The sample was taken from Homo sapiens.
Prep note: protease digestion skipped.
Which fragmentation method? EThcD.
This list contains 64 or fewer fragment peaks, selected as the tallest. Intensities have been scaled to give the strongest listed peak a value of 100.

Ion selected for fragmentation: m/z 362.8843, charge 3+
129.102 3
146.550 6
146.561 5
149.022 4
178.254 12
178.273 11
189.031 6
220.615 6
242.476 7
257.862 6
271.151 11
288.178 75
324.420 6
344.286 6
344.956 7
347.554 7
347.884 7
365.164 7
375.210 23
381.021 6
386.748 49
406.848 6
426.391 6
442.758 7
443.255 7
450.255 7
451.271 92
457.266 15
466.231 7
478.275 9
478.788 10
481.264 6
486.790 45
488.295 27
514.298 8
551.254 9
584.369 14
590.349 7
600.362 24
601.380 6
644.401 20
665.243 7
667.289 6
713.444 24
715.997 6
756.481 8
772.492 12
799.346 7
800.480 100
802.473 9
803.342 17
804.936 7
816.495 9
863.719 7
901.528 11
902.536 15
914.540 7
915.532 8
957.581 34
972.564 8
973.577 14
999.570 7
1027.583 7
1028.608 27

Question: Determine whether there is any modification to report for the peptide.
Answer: Modifications to report: none.

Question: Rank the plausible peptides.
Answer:
1) NRSLRKEAL (99%)

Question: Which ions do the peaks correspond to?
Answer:
271.151 → b2
288.178 → c2
375.210 → c3
386.748 → c6^2
442.758 → b7^2
443.255 → y4-NH3
451.271 → c7^2
478.275 → b8^2
478.788 → z8^2
486.790 → c8^2
488.295 → c4
600.362 → z5
644.401 → c5
713.444 → z6
772.492 → c6
800.480 → z7
816.495 → y7
901.528 → c7
957.581 → z8+H
972.564 → c8

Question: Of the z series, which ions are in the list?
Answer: z5, z6, z7 and z8.